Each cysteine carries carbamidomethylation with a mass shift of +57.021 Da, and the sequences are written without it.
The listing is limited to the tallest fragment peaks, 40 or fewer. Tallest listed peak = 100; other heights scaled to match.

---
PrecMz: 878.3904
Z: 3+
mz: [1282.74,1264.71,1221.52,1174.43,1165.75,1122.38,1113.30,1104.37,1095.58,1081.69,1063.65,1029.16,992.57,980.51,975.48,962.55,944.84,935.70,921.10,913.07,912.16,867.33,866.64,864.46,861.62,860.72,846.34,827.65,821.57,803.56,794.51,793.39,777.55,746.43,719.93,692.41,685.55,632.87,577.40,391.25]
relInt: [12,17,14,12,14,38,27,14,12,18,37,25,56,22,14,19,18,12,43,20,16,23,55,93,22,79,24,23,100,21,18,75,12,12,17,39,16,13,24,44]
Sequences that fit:
* NATSKDESFTSNSSNAQATDSVSER, confident
Calculated monoisotopic mass: 2632.1485 Da
Explained intensity: 75%
Backbone bonds with an ion: 14 of 24
Specificity: one end was not made by the enzyme
Residues the ladder does not order: N1-T3, S4-E7, S8-F9, S11-N12, S14-N15, S21-V22, E24-R25
Interpreted peaks:
- y3, 391.25
- y5, 577.40
- y12^2 or b12-H2O^2, 632.87
- b13^2, 685.55
- y6, 692.41
- b14-H2O^2, 719.93
- b7, 746.43
- y7, 793.39
- y7+i, 794.51
- b16^2, 821.57
- y16^2, 827.65
- y8, 864.46
- b18-H2O^2, 912.16
- b18^2, 921.10
- y18-H2O^2, 935.70
- y18^2, 944.84
- b19-H2O^2 or b9-H2O, 962.55
- y9-NH3, 975.48
- b9, 980.51
- y9, 992.57
- b20^2, 1029.16
- y10, 1063.65
- b10, 1081.69
- b22-H2O^2, 1113.30
- b22^2, 1122.38
- b23^2, 1165.75
- y22^2, 1174.43
- y12, 1264.71
- b12, 1282.74

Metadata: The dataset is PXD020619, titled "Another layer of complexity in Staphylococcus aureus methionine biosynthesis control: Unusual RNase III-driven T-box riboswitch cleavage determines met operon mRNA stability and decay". The sample comes from Staphylococcus aureus subsp. aureus str. Newman. The study examines how a T-box riboswitch and RNase III/RNase J-mediated RNA decay control the methionine biosynthesis operon metICFE-mdh in Staphylococcus aureus. For proteomics, bacteria grown in chemically defined medium without methionine were given methionine and sampled over time, both for label-free protein quantification and for protein half-life determination by a SILAC-style heavy/light arginine and lysine medium switch. Sample conditions: strain: Newman; material: cells; medium: chemically defined medium without methionine; treatment: methionine addition after methionine deprivation; dose: 10 mM methionine. Protease: trypsin. Fragment m/z values are accurate only to about 0.5.